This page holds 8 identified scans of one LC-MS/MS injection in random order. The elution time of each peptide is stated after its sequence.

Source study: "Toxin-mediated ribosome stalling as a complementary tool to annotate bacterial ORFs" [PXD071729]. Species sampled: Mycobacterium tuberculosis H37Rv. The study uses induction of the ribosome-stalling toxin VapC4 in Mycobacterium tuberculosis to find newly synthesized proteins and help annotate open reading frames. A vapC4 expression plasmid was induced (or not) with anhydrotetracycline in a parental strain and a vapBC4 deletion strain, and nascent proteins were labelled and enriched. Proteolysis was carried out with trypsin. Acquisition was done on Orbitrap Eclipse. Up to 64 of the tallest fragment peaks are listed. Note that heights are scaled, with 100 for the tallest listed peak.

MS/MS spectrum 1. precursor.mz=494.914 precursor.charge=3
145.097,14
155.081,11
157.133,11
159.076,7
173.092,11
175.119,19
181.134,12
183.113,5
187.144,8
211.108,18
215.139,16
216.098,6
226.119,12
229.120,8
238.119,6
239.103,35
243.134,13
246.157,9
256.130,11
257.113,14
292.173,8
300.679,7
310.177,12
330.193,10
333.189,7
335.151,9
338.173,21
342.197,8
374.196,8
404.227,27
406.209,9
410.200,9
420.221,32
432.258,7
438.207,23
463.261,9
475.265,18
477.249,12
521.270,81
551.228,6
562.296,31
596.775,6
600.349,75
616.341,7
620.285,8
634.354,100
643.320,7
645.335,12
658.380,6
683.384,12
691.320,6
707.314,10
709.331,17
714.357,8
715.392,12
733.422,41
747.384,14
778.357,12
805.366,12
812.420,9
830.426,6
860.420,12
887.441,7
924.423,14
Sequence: ATATTISQM[+15.9949]SASAAR (confident)
Peak assignments:
y1	175.119
y2	246.157
y4	404.227
y5	475.265
y6	562.296
y7	709.331
y9	924.423
b2	173.092
y7-CH4SO	645.335
y7-H2O	691.320
y9-CH4SO	860.420
b2-H2O	155.081
b3-H2O	226.119
a2	145.097
Eluted at 36.0 min

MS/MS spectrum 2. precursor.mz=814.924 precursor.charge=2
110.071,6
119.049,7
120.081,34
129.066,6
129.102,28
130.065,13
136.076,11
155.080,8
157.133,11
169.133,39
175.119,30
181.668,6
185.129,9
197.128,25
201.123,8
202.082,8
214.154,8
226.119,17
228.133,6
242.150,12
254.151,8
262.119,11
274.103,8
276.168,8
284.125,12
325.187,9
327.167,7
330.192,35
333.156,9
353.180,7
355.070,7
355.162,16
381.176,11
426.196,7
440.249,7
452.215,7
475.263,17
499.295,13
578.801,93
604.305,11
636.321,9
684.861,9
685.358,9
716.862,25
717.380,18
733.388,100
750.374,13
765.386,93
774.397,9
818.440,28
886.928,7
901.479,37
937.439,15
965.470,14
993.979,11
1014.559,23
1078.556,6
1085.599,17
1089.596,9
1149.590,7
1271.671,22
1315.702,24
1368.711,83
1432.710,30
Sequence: VPPGEALM[+15.9949]TLEAQTR (confident)
Peak assignments:
y1	175.119
y2	276.168
y4	475.263
y5	604.305
y6	717.380
y7	818.440
y8	965.470
y9	1078.556
y10	1149.590
y13	1432.710
y13 2+	716.862
y14 2+	765.386
b2	197.128
y8-CH4SO	901.479
y9-CH4SO	1014.559
y10-CH4SO	1085.599
y13-CH4SO	1368.711
y13-CH4SO 2+	684.861
y14-CH4SO 2+	733.388
a2	169.133
internal PGE	284.125
internal PGEA	355.162
internal PPGE	381.176
internal PPGEA	452.215
y13-CH4SO 2+ iso1	685.358
Eluted at 85.8 min

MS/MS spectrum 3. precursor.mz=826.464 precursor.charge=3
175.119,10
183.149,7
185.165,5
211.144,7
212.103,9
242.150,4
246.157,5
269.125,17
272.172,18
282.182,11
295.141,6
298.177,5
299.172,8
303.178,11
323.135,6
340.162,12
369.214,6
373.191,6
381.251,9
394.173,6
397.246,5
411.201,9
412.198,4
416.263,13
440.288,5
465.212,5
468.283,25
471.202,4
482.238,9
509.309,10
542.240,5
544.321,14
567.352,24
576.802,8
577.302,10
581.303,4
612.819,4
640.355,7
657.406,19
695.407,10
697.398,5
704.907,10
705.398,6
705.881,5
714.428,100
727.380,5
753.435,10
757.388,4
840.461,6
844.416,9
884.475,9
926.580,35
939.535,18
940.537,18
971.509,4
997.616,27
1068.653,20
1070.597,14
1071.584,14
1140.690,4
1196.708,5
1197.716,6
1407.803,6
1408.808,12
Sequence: VSPLAVQMIMPNGAAAVIGLQLGAR (confident)
Peak assignments:
y1	175.119
y2	246.157
y3	303.178
y4	416.263
y5	544.321
y6	657.406
y7	714.428
y9	926.580
y10	997.616
y11	1068.653
y13	1196.708
y15	1407.803
b4	397.246
b5	468.283
b6	567.352
b7	695.407
b9	939.535
y7-NH3	697.398
a5	440.288
internal PL-CO	183.149
internal PL	211.144
internal PN	212.103
internal LQ	242.150
internal PNG	269.125
internal PLA	282.182
internal SPL	298.177
internal AVQ	299.172
internal PNGA	340.162
internal SPLA	369.214
internal QMI	373.191
internal PLAV	381.251
internal PNGAA	411.201
internal PNGAAA	482.238
internal PLAVQ	509.309
b9 iso1	940.537
y13 iso1	1197.716
Eluted at 119.2 min

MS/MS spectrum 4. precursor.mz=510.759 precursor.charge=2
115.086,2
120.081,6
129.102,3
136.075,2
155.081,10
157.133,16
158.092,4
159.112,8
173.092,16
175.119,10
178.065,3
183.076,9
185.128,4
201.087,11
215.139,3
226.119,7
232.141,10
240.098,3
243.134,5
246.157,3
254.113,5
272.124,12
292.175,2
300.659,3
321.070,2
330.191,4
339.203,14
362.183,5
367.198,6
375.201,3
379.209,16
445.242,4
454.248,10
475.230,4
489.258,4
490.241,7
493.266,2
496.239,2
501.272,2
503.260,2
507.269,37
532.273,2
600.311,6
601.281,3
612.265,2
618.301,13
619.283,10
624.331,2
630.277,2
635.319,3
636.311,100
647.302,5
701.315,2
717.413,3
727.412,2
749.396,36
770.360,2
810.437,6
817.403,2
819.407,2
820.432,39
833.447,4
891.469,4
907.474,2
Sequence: EAAIEQFGR (confident)
Peak assignments:
y1	175.119
y2	232.141
y3	379.209
y4	507.269
y5	636.311
y6	749.396
y6 2+	375.201
y7	820.432
y8	891.469
b2	201.087
b3	272.124
y1-NH3	158.092
y3-NH3	362.183
y4-H2O	489.258
y4-NH3	490.241
y5-H2O	618.301
y5-NH3	619.283
b2-H2O	183.076
b3-H2O	254.113
b4-H2O	367.198
b5-H2O	496.239
a2	173.092
internal AI-CO	157.133
internal AI	185.128
internal IE-CO	215.139
internal IE	243.134
imm F	120.081
Eluted at 53.3 min

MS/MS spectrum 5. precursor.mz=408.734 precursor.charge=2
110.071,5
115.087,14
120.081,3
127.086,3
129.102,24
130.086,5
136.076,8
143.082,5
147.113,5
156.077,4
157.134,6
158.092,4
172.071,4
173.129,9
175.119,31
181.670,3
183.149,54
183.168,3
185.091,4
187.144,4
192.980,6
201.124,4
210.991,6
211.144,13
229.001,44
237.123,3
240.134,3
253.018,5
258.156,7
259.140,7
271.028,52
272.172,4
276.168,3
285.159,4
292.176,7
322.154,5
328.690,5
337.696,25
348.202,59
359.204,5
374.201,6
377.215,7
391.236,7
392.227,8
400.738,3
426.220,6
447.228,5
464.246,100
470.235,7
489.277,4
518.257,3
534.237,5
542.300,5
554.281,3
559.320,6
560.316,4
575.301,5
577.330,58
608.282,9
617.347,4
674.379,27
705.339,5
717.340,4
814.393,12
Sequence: AAPLSTTR (confident)
Peak assignments:
y1	175.119
y2	276.168
y3	377.215
y4	464.246
y5	577.330
y6	674.379
y6 2+	337.696
b2	143.082
b3	240.134
y1-NH3	158.092
y2-H2O	258.156
y2-NH3	259.140
y3-H2O	359.204
y5-H2O	559.320
y6-H2O 2+	328.690
a2	115.087
internal LS-CO	173.129
internal PL-CO	183.149
internal LS	201.124
internal PL	211.144
Eluted at 28.1 min

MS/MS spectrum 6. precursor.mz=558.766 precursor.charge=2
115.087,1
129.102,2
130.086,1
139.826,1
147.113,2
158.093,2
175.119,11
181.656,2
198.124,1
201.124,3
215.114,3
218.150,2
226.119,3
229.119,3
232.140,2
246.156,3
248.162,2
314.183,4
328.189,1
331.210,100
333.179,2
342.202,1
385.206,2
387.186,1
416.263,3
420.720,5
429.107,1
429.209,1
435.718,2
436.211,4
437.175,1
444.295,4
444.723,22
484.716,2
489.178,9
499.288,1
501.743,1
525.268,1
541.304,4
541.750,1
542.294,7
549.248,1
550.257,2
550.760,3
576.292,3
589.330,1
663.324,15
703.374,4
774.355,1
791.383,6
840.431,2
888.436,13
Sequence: GGNPQSC[+57.0215]GIAR (confident)
Peak assignments:
y1	175.119
y2	246.156
y4	416.263
y5	576.292
y6	663.324
y7	791.383
y8	888.436
y8 2+	444.723
y9 2+	501.743
y1-NH3	158.093
y7-NH3	774.355
y7-H2O 2+	387.186
y8-H2O 2+	435.718
y8-NH3 2+	436.211
b5-NH3	437.175
Eluted at 26.8 min

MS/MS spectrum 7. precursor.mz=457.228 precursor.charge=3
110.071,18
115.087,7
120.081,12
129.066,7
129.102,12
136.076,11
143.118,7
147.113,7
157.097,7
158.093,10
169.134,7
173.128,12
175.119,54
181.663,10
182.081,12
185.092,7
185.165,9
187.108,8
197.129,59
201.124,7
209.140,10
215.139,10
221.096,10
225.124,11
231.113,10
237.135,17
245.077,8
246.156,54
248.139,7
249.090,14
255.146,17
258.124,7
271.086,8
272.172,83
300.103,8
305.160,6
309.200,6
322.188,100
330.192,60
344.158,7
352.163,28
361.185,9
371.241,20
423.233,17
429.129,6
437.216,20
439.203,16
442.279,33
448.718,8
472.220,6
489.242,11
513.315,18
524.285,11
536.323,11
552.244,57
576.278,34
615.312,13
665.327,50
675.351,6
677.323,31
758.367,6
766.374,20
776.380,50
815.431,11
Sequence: ELDVHVTSQDAR (confident)
Peak assignments:
y1	175.119
y2	246.156
y3	361.185
y4	489.242
y5	576.278
y6	677.323
y1-NH3	158.093
y3-NH3	344.158
y4-NH3	472.220
y8-NH3 2+	448.718
b2-H2O	225.124
b6-H2O	675.351
a2	215.139
internal DVH	352.163
imm H	110.071
Eluted at 53.7 min

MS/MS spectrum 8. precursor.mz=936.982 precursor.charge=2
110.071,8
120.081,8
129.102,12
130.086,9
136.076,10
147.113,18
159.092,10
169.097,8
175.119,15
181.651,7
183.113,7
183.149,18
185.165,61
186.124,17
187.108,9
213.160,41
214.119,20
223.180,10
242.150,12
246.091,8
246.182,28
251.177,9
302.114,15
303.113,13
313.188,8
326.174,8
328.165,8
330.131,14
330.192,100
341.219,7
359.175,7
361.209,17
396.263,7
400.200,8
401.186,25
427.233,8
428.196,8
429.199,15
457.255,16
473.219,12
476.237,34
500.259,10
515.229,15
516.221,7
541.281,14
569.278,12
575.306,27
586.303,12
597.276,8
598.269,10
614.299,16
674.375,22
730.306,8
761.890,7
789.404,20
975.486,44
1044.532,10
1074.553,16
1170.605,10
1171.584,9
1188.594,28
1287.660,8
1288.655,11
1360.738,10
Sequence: VLAGMNVNVWDVVDDVK (confident)
Peak assignments:
y1	147.113
y2	246.182
y3	361.209
y4	476.237
y5	575.306
y6	674.375
y7	789.404
y8	975.486
y9	1074.553
y10	1188.594
y11	1287.660
b2	213.160
b4	341.219
b6	586.303
y1-H2O	129.102
y1-NH3	130.086
b6-NH3	569.278
a2	185.165
internal NV-CO	186.124
internal NV	214.119
internal LAG	242.150
internal MN	246.091
internal WD	302.114
internal GMN	303.113
internal VNV	313.188
internal NVN	328.165
internal VDD	330.131
internal NVW	400.200
internal VWD	401.186
internal NVNV	427.233
internal DVVD	429.199
internal NVWD	515.229
imm W	159.092
y11 iso1	1288.655
Eluted at 112.0 min